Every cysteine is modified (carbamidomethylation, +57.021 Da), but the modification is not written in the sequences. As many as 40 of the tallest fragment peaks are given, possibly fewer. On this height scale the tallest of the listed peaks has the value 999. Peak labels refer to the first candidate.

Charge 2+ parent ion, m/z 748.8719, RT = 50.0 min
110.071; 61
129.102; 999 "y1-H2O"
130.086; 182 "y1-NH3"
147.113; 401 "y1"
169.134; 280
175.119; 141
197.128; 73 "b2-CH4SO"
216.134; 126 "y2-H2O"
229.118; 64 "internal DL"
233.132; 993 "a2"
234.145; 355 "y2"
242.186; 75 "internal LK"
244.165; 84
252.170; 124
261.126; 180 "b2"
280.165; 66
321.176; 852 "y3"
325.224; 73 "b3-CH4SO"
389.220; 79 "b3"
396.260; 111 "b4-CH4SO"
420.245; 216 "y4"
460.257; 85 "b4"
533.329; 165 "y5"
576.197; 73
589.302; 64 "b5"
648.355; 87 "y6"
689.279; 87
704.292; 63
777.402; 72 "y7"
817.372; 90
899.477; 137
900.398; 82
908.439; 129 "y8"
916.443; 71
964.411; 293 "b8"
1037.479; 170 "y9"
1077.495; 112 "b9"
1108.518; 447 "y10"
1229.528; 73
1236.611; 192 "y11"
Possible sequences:
#1 M(+15.99)LKAEMEDLVSSK [99%]
PTMs: oxidation on M1 | Elemental formula: C62H109N15O23S2 | Monoisotopic mass: 1495.7262 Da | Precursor mass error: +2.0 ppm | Intensity explained: 82% | Protein: Myosin-11 (MYH11, P35749) | Location: 1508-1520 | Protein's organism: Homo sapiens | Observed mass: 1495.729 Da | Order taken from the database: M1-L2

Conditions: The material is from Homo sapiens. Recorded for this sample: clinical group: histologically normal; time: adult; material: rectum; extract: basic reversed-phase peptide fractionation; method: basic reversed-phase fractionation, LTQ Orbitrap Elite; fraction: 10. The protease here was trypsin. Fragmentation method: HCD.